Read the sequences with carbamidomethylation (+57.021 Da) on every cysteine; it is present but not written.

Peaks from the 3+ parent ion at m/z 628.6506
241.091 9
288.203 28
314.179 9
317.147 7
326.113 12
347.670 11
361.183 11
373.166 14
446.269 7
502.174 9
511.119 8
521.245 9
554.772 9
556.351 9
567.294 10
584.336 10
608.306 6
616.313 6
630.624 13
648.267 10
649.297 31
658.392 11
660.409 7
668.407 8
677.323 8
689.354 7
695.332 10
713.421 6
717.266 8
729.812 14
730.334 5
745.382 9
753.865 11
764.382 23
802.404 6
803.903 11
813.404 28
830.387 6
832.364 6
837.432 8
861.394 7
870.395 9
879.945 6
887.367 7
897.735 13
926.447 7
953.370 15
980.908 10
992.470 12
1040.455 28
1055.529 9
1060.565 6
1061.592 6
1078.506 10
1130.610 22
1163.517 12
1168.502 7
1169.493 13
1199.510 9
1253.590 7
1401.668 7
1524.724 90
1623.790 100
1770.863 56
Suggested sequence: IFVGGIKEDTEEYN[Deamidated]LR
Confidence in the match: 98%
Mods: deamidation on N14
Bonds covered: 9 of 15
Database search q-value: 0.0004
Precursor neutral mass: 1882.930 Da
Residues the ladder does not order: G4-I6, D9-T10, E12-N14, L15-R16
Interpreted peaks:
- y14, 1623.790
- y13, 1524.724
- y15, 1770.863
- y10²⁺, 649.297
- y8, 1040.455
- y2, 288.203
- y9, 1169.493
- y13-H2O²⁺, 753.865
- y5, 695.332
- y5-H2O, 677.323
- b10, 1060.565

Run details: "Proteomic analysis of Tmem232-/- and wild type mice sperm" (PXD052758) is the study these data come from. Origin (species): Mus musculus. Sample conditions: material: sperm from caudal epididymis; time: 8 weeks old; multiplexed genotypes: Tmem232 knockout and wild type. Protease used: trypsin. The data come from timsTOF Pro. Note that fragments of known charge are reported as if singly charged.